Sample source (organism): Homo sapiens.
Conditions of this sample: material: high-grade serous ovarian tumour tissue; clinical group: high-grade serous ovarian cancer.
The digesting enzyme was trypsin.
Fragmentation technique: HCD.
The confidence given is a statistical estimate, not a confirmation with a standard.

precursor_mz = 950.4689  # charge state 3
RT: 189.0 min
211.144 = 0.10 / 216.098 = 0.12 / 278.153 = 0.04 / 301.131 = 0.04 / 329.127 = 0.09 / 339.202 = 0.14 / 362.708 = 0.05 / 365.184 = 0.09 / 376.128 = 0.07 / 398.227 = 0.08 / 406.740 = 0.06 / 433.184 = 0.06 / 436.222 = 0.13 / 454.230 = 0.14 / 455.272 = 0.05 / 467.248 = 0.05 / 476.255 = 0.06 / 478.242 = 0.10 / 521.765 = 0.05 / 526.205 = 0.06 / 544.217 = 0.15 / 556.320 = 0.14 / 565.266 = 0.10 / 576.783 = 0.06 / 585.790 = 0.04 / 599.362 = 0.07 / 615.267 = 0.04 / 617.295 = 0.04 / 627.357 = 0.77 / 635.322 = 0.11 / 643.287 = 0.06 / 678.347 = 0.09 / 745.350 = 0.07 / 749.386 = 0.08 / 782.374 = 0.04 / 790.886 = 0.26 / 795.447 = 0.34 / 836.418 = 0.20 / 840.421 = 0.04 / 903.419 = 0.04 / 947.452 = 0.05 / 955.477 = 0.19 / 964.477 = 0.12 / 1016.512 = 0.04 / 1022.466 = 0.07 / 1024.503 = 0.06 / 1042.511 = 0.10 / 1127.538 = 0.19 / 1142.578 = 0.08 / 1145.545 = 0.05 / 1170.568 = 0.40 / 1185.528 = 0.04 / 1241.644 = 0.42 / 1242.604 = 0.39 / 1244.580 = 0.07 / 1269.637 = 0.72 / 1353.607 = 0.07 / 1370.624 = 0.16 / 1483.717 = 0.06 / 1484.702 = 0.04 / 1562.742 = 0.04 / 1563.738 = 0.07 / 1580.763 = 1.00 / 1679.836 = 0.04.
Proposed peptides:
1) RGQLTAPAC[+57.0215]SQVPLQDYQSALEASMK [99%]
Modifications: carbamidomethylation on C9; Formula: C120H197N35O41S2; Theoretical neutral mass: 2848.3848 Da; Precursor mass error: +0.0 ppm; Protein match: Enoyl-[acyl-carrier-protein] reductase, mitochondrial (MECR, Q9BV79); Location: 337-362; Organism: Homo sapiens; Neutral mass: 2848.385 Da; Order not shown by the fragments: R1-L4, Q15-D16, M25-K26
Ion assignments:
211.14	internal PL
216.10	internal SQ
278.15	y2
329.13	internal PAC[+57.0215]
339.20	internal PLQ
362.71	b7 2+
365.18	y3
376.13	internal C[+57.0215]SQ
398.23	b8 2+
436.22	y4
454.23	internal PLQD
455.27	b4
478.24	b9 2+
544.22	internal PAC[+57.0215]SQ
556.32	b5
565.27	y5
576.78	b11-H2O 2+
585.79	b11 2+
599.36	a6
617.30	internal PLQDY
627.36	b6
635.32	b12 2+
643.29	internal PAC[+57.0215]SQV
678.35	y6
745.35	internal PLQDYQ
749.39	y7
782.37	y14-NH3 2+
790.89	y14 2+
795.45	b8
836.42	y8
840.42	y15 2+
947.45	y9-NH3
955.48	b9
964.48	y9
1024.50	b10-H2O
1042.51	b10
1127.54	y10
1142.58	a11
1170.57	b11
1241.64	a12
1269.64	b12
1353.61	y12-NH3
1370.62	y12
1483.72	y13
1562.74	y14-H2O
1563.74	y14-NH3
1580.76	y14
1679.84	y15